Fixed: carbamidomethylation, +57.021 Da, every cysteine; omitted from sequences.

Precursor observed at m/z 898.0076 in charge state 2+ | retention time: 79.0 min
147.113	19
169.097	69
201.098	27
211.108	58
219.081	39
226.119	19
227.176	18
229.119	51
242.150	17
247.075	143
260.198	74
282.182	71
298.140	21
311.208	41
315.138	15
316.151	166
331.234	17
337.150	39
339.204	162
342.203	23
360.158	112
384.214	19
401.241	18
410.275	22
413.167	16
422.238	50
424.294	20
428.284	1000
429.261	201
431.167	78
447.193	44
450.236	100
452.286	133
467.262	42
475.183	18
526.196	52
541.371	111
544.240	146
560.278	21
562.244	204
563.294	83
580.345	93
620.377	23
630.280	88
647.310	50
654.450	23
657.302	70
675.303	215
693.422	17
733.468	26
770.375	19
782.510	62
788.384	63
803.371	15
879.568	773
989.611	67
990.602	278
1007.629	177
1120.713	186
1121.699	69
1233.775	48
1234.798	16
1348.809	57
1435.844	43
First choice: MDLSDLIQPGAIIPALK - 99%
PTMs: none; Formula: C81H139N19O24S; Intensity explained: 73%; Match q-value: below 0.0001
Annotation:
y4 428.284
y9 879.568
y10-NH3 990.602
b6 675.303
y11 1120.713
y10 1007.629
internal DLS 316.151
internal IQP 339.204
b2 247.075
internal LIQP 452.286
b3 360.158
y5 541.371
y2 260.198
internal IPA 282.182
b6-H2O 657.302
internal PA 169.097
b7 788.384
y8 782.510
y13 1348.809
internal DL 229.119
a6 647.310
y12 1233.775
b4 447.193
y14 1435.844
a2 219.081
y6 654.450
internal DLI 342.203
y4-H2O 410.275
internal DLS-H2O 298.140
y1 147.113
internal QP 226.119
b7-H2O 770.375
internal LI 227.176
y3 331.234
internal IQ 242.150

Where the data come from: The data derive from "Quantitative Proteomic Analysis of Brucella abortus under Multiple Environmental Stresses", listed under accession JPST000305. Biological source: Brucella abortus. Brucella abortus was exposed for 3 h to seven single stresses (serum, nutrient starvation, acid/heat/salt/osmotic, peroxide/nitric oxide, oxygen deficiency, iron limitation, polymyxin B) and a combined multi-stress, then compared with a control grown in tryptic soy broth. Label-free proteomics quantified the proteome changes, with two biological and two technical replicates per condition. Enzyme used for proteolysis: trypsin. Data were collected on Q Exactive.